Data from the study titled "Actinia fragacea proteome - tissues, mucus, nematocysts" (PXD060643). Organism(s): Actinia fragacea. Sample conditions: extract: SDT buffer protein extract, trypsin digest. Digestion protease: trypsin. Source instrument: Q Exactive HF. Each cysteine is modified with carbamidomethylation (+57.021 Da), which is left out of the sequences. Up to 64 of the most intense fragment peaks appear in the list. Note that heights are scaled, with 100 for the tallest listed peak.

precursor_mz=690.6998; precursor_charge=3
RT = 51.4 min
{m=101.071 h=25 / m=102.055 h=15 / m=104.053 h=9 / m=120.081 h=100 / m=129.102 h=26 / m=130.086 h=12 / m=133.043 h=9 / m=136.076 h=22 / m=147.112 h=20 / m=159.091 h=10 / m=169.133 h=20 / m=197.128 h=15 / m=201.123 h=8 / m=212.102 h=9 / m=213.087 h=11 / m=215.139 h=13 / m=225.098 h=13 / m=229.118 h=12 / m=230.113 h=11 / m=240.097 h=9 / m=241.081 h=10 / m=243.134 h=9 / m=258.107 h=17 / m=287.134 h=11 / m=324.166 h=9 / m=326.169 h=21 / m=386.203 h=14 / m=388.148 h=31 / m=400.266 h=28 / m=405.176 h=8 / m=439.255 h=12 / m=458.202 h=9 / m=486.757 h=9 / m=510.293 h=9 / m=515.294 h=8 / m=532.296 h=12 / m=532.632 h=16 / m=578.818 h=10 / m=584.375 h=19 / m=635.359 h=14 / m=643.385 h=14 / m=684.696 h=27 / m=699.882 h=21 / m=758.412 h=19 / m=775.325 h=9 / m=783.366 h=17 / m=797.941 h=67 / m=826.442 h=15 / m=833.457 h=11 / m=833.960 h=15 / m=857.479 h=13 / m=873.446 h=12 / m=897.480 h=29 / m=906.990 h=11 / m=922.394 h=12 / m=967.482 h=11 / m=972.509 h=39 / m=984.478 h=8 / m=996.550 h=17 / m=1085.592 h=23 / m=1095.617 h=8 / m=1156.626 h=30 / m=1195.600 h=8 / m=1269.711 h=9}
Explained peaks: {"400.27": "y3", "515.29": "y4", "643.39": "y5", "758.41": "y6", "857.48": "y7", "972.51": "y8", "486.76": "y8^2+", "1085.59": "y9", "1156.63": "y10", "578.82": "y10^2+", "1269.71": "y11", "635.36": "y11^2+", "699.88": "y12^2+", "797.94": "y14^2+", "833.46": "y15^2+", "906.99": "y16^2+", "258.11": "b2", "405.18": "b3", "240.10": "b2-18", "241.08": "b2-17", "388.15": "b3-17", "458.20": "b4-18", "783.37": "b7-18", "967.48": "b9-18", "1195.60": "b11-18", "101.07": "a1", "230.11": "a2", "684.70": "p-18^3+", "169.13": "PV-28 internal", "197.13": "PV internal", "201.12": "VE-28 internal", "215.14": "EL-28 internal", "229.12": "VE internal", "243.13": "EL internal", "326.17": "PVE internal", "439.26": "PVEL internal", "510.29": "PVELA internal", "102.06": "imm(E)", "120.08": "imm(F)", "833.96": "y15^2+ isotope"}
Likeliest peptide: QEFAPVELAIDVDKDKPR
Chance of being right: 99%
Not ruled out: none close
Formula: C92H148N24O30
Theoretical neutral mass: 2069.0793 Da
Error: -0.8 ppm
Matched intensity: 69%
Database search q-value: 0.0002
Observed mass: 2069.078 Da
Residues whose order the peaks leave open: Q1-E2, P5-V6, K16-R18